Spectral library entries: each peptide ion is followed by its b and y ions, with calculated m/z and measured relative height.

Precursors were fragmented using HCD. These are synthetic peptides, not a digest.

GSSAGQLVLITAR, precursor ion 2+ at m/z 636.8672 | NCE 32
145.061 [5] b2+
175.119 [11] y1+
232.093 [6] b3+
246.156 [8] y2+
303.130 [7] b4+
347.204 [38] y3+
360.151 [4] b5+
460.288 [37] y4+
488.210 [4] b6+
573.372 [82] y5+
601.294 [6] b7+
672.440 [100] y6+
700.362 [4] b8+
785.524 [91] y7+
813.446 [2] b9+
913.583 [32] y8+
970.604 [89] y9+
1041.641 [16] y10+
1128.674 [5] y11+

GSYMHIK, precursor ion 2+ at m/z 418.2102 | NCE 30
145.061 [34] b2+
147.113 [93] y1+
260.197 [37] y2+
308.124 [4] b3+
346.183 [44] y5++
389.699 [24] y6++
397.256 [71] y3+
528.296 [100] y4+
576.224 [11] b5+
691.360 [61] y5+

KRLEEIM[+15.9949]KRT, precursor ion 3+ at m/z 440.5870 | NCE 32
120.066 [3] y1+
264.169 [4] b4++
276.167 [14] y2+
285.203 [8] b2+
328.690 [19] b5++
332.694 [15] y5++
385.232 [12] b6++
397.215 [4] y6++
398.287 [3] b3+
404.262 [67] y3+
458.750 [3] b7++
518.279 [3] y8++
527.330 [30] b4+
551.297 [57] y4+
596.329 [9] y9++
656.373 [100] b5+
664.381 [8] y5+
769.457 [11] b6+
793.424 [5] y6+

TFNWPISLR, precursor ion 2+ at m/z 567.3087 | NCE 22
175.119 [2] y1+
249.123 [34] b2+
288.203 [1] y2+
293.190 [1] y5++
363.166 [26] b3+
375.235 [5] y3+
386.229 [2] y6++
443.251 [15] y7++
488.319 [3] y4+
516.785 [4] y8++
549.246 [23] b4+
585.372 [100] y5+
646.298 [1] b5+
759.382 [2] b6+
771.451 [27] y6+
885.494 [57] y7+
959.499 [1] b8+
1032.562 [1] y8+

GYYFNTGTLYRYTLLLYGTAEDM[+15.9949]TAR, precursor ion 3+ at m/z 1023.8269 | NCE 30
175.119 [20] y1+
221.092 [14] b2+
246.156 [5] y2+
384.155 [40] b3+
494.239 [7] y4+
531.224 [4] b4+
609.266 [18] y5+
738.309 [27] y6+
809.346 [30] y7+
857.417 [9] b14++
910.393 [33] y8+
913.959 [6] b15++
967.415 [100] y9+
1130.478 [80] y10+
1131.068 [14] b19++
1162.583 [23] y20++
1213.107 [6] y21++
1243.562 [27] y11+
1270.129 [16] y22++
1356.646 [8] y12+

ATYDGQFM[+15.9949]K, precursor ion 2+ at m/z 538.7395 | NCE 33
147.113 [14] y1+
173.092 [60] b2+
294.148 [40] y2+
336.155 [1] b3+
371.165 [1] y6++
441.217 [44] y3+
451.182 [3] b4+
452.697 [10] y7++
503.221 [3] y8++
508.204 [1] b5+
569.275 [6] y4+
626.297 [85] y5+
636.262 [1] b6+
741.324 [100] y6+
783.331 [1] b7+
904.387 [58] y7+
1005.435 [5] y8+

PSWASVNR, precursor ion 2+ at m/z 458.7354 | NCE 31
175.119 [9] y1+
185.092 [37] b2+
289.162 [3] y2+
366.693 [3] y6++
371.171 [9] b3+
388.230 [7] y3+
410.209 [1] y7++
442.208 [4] b4+
475.262 [40] y4+
546.299 [70] y5+
732.379 [83] y6+
742.352 [1] b7+
819.411 [100] y7+

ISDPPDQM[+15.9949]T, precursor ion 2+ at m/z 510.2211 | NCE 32
120.066 [37] y1+
201.123 [51] b2+
267.101 [38] y2+
316.150 [33] b3+
413.203 [27] b4+
510.256 [28] b5+
607.239 [46] y5+
625.283 [15] b6+
704.292 [100] y6+
753.341 [67] b7+
819.319 [7] y7+
900.377 [9] b8+

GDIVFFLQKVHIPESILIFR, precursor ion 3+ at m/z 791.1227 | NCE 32
175.119 [8] y1+
286.140 [26] b3+
385.208 [9] b4+
435.271 [2] y3+
487.787 [7] y8++
532.277 [2] b5+
548.355 [2] y4+
642.859 [15] b11++
726.440 [2] y12++
748.472 [10] y6+
790.470 [15] y13++
847.012 [4] y14++
877.514 [8] y7+
920.546 [8] y15++
974.567 [100] y8+
994.080 [13] y16++
1043.614 [3] y17++
1087.651 [12] y9+
1147.651 [10] b10+
1224.710 [12] y10+

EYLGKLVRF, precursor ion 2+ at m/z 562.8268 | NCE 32
166.086 [1] y1+
293.113 [40] b2+
322.187 [8] y2+
331.721 [6] y5++
360.232 [13] y6++
406.197 [3] b3+
416.774 [38] y7++
421.256 [15] y3+
463.219 [1] b4+
480.287 [21] b8++
498.305 [18] y8++
534.340 [44] y4+
591.314 [1] b5+
662.435 [17] y5+
704.398 [2] b6+
719.456 [100] y6+
803.466 [1] b7+
832.540 [52] y7+
959.567 [1] b8+
995.604 [2] y8+

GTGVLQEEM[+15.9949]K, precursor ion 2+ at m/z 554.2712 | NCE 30
147.113 [7] y1+
159.076 [17] b2+
216.098 [9] b3+
294.148 [16] y2+
315.166 [21] b4+
340.650 [2] y5++
397.192 [17] y6++
423.191 [9] y3+
428.250 [5] b5+
446.726 [2] y7++
475.237 [3] y8++
525.760 [2] y9++
552.233 [30] y4+
556.309 [1] b6+
680.292 [45] y5+
685.352 [1] b7+
793.376 [100] y6+
814.394 [1] b8+
892.444 [7] y7+
949.466 [30] y8+
961.430 [1] b9+

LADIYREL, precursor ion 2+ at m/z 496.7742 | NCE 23
132.102 [2] y1+
185.128 [50] b2+
261.145 [1] y2+
300.155 [31] b3+
347.200 [1] y5++
366.706 [1] b6++
404.714 [2] y6++
413.239 [5] b4+
417.246 [9] y3+
431.227 [3] b7++
440.232 [1] y7++
576.303 [1] b5+
580.309 [48] y4+
693.393 [20] y5+
732.404 [2] b6+
808.420 [100] y6+
861.446 [4] b7+
879.457 [33] y7+